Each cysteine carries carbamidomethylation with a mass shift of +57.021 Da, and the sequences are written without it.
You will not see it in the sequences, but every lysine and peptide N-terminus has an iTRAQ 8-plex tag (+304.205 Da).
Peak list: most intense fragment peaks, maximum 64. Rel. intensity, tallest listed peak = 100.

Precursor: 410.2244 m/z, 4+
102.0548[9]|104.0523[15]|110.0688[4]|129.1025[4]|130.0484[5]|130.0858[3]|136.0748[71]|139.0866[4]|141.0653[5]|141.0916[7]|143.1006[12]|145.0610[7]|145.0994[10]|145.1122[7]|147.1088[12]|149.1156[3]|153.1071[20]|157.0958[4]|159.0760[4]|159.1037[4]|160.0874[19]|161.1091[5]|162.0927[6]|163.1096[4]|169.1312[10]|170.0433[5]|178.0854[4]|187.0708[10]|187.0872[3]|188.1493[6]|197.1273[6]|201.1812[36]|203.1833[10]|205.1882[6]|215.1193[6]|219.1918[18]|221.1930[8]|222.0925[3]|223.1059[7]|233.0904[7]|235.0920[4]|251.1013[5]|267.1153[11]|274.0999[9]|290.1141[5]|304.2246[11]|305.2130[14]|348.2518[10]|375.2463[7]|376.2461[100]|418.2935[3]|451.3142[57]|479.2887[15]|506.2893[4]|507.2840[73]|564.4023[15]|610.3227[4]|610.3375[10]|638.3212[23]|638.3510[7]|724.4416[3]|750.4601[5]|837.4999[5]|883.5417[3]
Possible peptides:
1. AMMYSGELK, probability 99%
Elemental formula: C58[13C]14H120N16[15N]2O20S2
Cleavages seen: 7 of 8
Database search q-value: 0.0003
Labelled peaks: {"376.2461": "b_1+", "507.2840": "b_2+", "136.0748": "immonium Y", "451.3142": "y_1+", "638.3212": "b_3+", "104.0523": "immonium M", "479.2887": "a_2+", "564.4023": "y_2+", "348.2518": "a_1+", "610.3375": "a_3+", "187.0708": "int(GE)", "274.0999": "int(SGE)", "102.0548": "immonium E", "223.1059": "int(YS-CO)", "145.0610": "int(SG)", "233.0904": "int(YS-H2O)", "251.1013": "int(YS)", "750.4601": "y_4+", "837.4999": "y_5+", "159.0760": "int(GE-CO)"}

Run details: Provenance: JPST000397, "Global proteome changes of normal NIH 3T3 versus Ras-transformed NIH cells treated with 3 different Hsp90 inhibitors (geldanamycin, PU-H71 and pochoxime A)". The sample comes from Mus musculus. Sample details: material: cultured fibroblast cells; time: 24 h treatment; medium: DMEM with 10% fetal bovine serum; mixed in run: normal NIH-3T3 and Ras-transformed NIH-3T3 cells treated with vehicle (DMSO), geldanamycin, PU-H71 or pochoxime A. Proteolytic enzyme: trypsin. Data were collected on TripleTOF 5600.